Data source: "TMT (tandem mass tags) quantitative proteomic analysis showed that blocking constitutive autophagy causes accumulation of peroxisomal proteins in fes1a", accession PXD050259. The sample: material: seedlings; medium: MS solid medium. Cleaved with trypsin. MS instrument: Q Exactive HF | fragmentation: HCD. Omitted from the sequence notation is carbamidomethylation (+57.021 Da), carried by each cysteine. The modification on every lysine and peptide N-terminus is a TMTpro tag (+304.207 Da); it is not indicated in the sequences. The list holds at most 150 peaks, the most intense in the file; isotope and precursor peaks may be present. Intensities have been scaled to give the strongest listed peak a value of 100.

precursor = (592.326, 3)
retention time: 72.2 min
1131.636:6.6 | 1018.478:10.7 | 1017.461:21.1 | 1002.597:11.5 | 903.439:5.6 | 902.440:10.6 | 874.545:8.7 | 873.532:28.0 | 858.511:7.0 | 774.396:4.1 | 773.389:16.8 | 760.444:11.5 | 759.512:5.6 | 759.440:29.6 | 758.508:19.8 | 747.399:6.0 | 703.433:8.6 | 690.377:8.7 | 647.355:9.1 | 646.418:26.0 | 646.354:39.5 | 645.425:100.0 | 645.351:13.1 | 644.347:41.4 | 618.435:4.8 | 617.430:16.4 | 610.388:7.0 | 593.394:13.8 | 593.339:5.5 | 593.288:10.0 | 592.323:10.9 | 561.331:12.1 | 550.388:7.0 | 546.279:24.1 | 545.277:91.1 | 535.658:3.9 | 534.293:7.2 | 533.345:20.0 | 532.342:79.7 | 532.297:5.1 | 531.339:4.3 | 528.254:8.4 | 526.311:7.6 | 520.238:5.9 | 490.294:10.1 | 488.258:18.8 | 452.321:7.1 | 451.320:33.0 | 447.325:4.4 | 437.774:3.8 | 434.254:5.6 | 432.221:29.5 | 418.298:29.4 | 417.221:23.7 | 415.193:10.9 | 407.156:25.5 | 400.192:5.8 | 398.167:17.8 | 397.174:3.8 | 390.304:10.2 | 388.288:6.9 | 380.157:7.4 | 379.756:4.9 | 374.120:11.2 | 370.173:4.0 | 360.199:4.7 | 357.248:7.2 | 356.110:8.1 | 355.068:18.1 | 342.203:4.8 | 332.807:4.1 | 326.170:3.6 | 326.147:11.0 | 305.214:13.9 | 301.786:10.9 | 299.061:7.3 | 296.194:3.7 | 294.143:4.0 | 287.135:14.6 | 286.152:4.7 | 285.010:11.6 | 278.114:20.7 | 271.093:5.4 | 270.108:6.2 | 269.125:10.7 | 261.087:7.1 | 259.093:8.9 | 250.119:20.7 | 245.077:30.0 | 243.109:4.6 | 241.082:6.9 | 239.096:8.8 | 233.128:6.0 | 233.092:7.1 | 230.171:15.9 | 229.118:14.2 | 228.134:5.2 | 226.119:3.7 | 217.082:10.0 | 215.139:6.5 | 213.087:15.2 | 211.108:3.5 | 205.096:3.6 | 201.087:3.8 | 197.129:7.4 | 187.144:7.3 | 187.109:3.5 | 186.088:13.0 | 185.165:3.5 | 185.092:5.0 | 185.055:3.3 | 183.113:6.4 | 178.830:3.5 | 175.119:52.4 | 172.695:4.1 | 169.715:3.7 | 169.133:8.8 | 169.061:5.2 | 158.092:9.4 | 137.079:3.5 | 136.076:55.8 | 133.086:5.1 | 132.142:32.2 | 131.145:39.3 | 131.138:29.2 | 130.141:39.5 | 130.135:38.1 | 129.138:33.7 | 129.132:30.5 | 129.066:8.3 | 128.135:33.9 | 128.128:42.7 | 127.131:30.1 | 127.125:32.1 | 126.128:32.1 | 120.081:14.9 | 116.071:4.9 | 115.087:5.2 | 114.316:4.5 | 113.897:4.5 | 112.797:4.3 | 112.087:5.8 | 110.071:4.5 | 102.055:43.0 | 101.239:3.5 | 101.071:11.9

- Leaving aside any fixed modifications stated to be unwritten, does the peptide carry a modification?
  Nope.

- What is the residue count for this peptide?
  The peptide has 14 residues.

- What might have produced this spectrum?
  INLLDEEVGAGGQR
ID confidence: secure

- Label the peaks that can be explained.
  b3 (645.425), y6 (545.277), b2 (532.342), y1 (175.119), immonium E (102.055), reporter ion (128.128), y7 (644.347), reporter ion (130.141), reporter ion (131.145), reporter ion (130.135), reporter ion (128.135), reporter ion (129.138), reporter ion (132.142), reporter ion (127.125), reporter ion (126.128), reporter ion (129.132), reporter ion (127.131), int(DE) (245.077), b1 (418.298), reporter ion (131.138), b5 (873.532), y6 13C (546.279), y4 (417.221), y10 (1017.461), b2 13C (533.345), b4 (758.508), y5 (488.258), y8 (773.389), a3 (617.430), int(LD) (229.118), whole tag (305.214), y7 13C (645.351), int(GQ) (186.088), immonium Q (101.071), int(DEE) (374.120), p^3+ (592.323), y9 (902.440), a1 (390.304), int(DE-28) (217.082), y1-17 (158.092), int(EE) (259.093), y6-17 (528.254), int(GA) (129.066), int(DEE-18) (356.110), int(EE-18) (241.082), y4-17 (400.192), immonium R-17 (112.087), y9 13C (903.439), b4 13C (759.512), int(NL) (228.134), a3 13C (618.435), int(LLD) (342.203), y2-17 (286.152), y3 (360.199), int(GGQ) (243.109), y8 13C (774.396)